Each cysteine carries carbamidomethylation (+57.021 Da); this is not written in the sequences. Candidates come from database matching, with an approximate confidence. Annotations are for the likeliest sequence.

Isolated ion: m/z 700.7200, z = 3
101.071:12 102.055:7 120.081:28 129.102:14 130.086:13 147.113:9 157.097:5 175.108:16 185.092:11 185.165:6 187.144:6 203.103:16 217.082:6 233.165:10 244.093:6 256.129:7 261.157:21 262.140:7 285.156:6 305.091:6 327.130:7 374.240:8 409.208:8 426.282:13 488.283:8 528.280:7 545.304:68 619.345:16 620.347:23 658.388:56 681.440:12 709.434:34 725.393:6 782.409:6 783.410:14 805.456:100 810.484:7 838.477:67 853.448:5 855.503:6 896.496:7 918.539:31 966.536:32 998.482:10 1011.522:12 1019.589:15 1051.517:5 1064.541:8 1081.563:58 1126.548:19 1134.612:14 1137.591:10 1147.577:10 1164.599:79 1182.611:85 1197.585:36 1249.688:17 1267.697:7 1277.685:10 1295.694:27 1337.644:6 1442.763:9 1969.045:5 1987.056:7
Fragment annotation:
ion	m/z
y1 +K	147.113
y2 +N	261.157
y3 +L	374.240
y4 +N	488.283
y5 +G	545.304
y6 +L	658.388
y7 +F	805.456
y8 +L	918.539
y9 +T	1019.589
y10 +D	1134.612
y18	1987.056
b4	426.282
b7 +PSV	709.434
b8 +E	838.477
b9 +Q	966.536
b10 +D	1081.563
b11 +T	1182.611
b12 +L	1295.694
b13 +F	1442.763
y1-H2O	129.102
y1-NH3	130.086
y5-NH3	528.280
y18-H2O	1969.045
b10-NH3	1064.541
b11-H2O	1164.599
b12-H2O	1277.685
a7	681.440
a8	810.484
a12	1267.697
internal-GV	157.097
internal-PS	185.092
internal-DT	217.082
internal-QD	244.093
internal-LGN	285.156
imm. Q	101.071
imm. E	102.055
imm. F	120.081
Potential peptides: {"LGVRPSVEQDTLFLGNLNK": 0.70, "IGVRPSVEQDTLFLGNLNK": 0.25}
The I/L forms fit the peaks equally well.
Neutral mass: 2099.138 Da

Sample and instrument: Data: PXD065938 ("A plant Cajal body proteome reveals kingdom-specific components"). The sample is from Nicotiana benthamiana. The sample: material: leaf nuclear fractions and isolated Cajal bodies; extract: fluorescence-activated sorted nuclei and particles, crosslink reversed; method: label-free, Orbitrap Exploris 480, top20 HCD; pooled peak list. Proteins were cut into peptides with trypsin. Fragments with a clear isotope pattern were recalculated as singly charged ions.